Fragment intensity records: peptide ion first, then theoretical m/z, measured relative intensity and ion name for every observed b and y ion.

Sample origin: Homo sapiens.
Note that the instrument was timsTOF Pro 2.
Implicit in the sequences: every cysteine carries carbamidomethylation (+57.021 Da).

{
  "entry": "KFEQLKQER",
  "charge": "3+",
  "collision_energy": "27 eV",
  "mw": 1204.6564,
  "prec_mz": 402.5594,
  "mz": [276.17, 304.16, 405.21, 432.22, 533.27, 560.32, 673.40, 801.46],
  "I": [45, 28, 90, 88, 29, 100, 46, 62],
  "ann": ["b2", "y2", "b3", "y3", "b4", "y4", "y5", "y6"]
}

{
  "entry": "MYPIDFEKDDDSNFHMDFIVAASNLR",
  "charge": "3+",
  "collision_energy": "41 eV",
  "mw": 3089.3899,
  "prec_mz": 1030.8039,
  "mz": [392.16, 631.35, 687.35, 843.50, 976.45, 990.57, 1033.97, 1050.92, 1236.64, 1350.12, 1398.65],
  "I": [100, 31, 34, 19, 75, 19, 20, 83, 61, 80, 36],
  "ann": ["b3", "y6", "y12(2+)", "y8", "y17(2+)", "y9", "y18(2+)", "b17(2+)", "y11", "y23(2+)", "y24(2+)"]
}

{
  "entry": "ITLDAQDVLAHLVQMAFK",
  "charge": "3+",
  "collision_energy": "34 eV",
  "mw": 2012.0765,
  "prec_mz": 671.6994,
  "mz": [294.18, 496.26, 624.32, 723.39, 785.92, 899.98, 1371.75],
  "I": [40, 84, 68, 96, 100, 95, 39],
  "ann": ["y2", "y4", "y5", "y6", "y14(2+)", "y16(2+)", "y12"]
}

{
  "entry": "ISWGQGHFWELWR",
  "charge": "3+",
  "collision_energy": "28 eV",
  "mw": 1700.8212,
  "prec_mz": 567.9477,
  "mz": [361.20, 474.28, 537.27, 565.78, 603.32, 629.81, 658.32, 751.36, 789.40, 794.88, 936.47, 1073.53, 1130.55, 1228.55, 1315.63],
  "I": [25, 39, 85, 33, 10, 11, 40, 21, 100, 55, 62, 10, 30, 27, 52],
  "ann": ["y2", "y3", "y7(2+)", "y8(2+)", "y4", "y9(2+)", "y10(2+)", "y11(2+)", "y5", "y12(2+)", "y6", "y7", "y8", "b10", "y10"]
}

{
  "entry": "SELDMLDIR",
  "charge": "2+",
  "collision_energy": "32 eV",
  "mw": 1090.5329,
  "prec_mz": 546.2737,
  "mz": [217.08, 288.20, 330.17, 403.23, 445.19, 516.31, 647.35, 762.38, 875.47, 1004.51],
  "I": [10, 100, 42, 61, 10, 12, 72, 64, 60, 5],
  "ann": ["b2", "y2", "b3", "y3", "b4", "y4", "y5", "y6", "y7", "y8"]
}

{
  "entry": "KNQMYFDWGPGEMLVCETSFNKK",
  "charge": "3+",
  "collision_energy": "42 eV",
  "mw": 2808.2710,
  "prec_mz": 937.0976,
  "mz": [371.20, 464.21, 502.24, 507.24, 613.32, 665.31, 678.84, 724.40, 727.31, 743.36, 792.83, 820.39, 853.44, 927.40, 1013.47, 1072.99, 1112.54, 1113.48, 1154.52, 1225.62, 1356.67, 1485.71],
  "I": [38, 100, 85, 29, 24, 22, 26, 63, 59, 58, 43, 78, 29, 10, 21, 13, 27, 55, 85, 23, 56, 83],
  "ann": ["b3", "b7(2+)", "b4", "y8(2+)", "y10(2+)", "b5", "y11(2+)", "y6", "b12(2+)", "y12(2+)", "b13(2+)", "y14(2+)", "y7", "b7", "y8", "y18(2+)", "y9", "b8", "y19(2+)", "y10", "y11", "y12"]
}

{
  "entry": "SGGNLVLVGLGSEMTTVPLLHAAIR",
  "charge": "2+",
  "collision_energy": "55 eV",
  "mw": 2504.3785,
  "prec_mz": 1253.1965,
  "mz": [430.28, 528.28, 567.34, 740.43, 890.56, 989.63, 1191.72, 1322.76],
  "I": [67, 28, 28, 42, 72, 94, 100, 39],
  "ann": ["y4", "b6", "y5", "b8", "y8", "y9", "y11", "y12"]
}

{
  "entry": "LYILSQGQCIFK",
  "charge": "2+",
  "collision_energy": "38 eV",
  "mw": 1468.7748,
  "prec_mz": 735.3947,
  "mz": [277.15, 294.18, 390.24, 567.30, 752.38, 967.47, 1080.55],
  "I": [36, 53, 95, 33, 48, 89, 100],
  "ann": ["b2", "y2", "b3", "y4", "y6", "y8", "y9"]
}